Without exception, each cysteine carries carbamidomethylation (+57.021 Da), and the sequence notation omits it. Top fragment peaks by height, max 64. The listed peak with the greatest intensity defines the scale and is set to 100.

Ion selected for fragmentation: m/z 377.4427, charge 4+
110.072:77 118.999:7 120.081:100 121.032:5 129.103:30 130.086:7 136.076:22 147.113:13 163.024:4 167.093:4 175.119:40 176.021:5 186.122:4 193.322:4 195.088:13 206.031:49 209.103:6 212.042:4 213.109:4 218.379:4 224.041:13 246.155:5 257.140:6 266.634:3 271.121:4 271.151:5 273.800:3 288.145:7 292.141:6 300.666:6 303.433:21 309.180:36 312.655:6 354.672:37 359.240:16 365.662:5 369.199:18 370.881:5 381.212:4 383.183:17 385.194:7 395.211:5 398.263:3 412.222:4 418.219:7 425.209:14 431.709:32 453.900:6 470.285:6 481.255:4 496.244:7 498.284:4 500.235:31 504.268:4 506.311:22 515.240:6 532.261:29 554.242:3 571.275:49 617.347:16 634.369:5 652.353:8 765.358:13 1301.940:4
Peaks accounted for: 175.119 = y1 +R; 369.199 = y3 +GH; 500.235 = y4 +M; 571.275 = y5 +A; 354.672 = y6(2+) +H; 765.358 = y7 +G; 383.183 = y7(2+); 431.709 = y8(2+) +P; 288.145 = y8(3+); 453.900 = y12(3+); 418.219 = b3 +FNR; 532.261 = b4 +N; 266.634 = b4(2+); 504.268 = b9(2+); 554.242 = y5-NH3; 515.240 = b4-NH3; 167.093 = int(GH-CO); 195.088 = int(GH); 209.103 = int(HA); 271.151 = int(NR); 292.141 = int(PGH); 385.194 = int(NRN); 110.072 = immonium H; 120.081 = immonium F
Candidate: FNRNLPGHAMGHR - confident, 99%
Monoisotopic mass: 1505.7422 Da | Mass error: -0.4 ppm | Explained intensity: 57% | Bond coverage: 10 of 12 | Source protein: Large ribosomal subunit protein eL33 (Dvir\GJ24565, B4LZC4) | Taxon: Drosophila virilis | Measured neutral mass: 1505.742 Da | Order taken from the database: N2-R3, G11-H12

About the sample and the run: Sample origin: Drosophila virilis. Conditions of this sample: treatment: FLAG pull-down of MSL2vir-FLAG; extract: anti-FLAG affinity purification, on-bead tryptic digest. Digestion protease: trypsin. How were the spectra acquired? On Q Exactive HF, using HCD.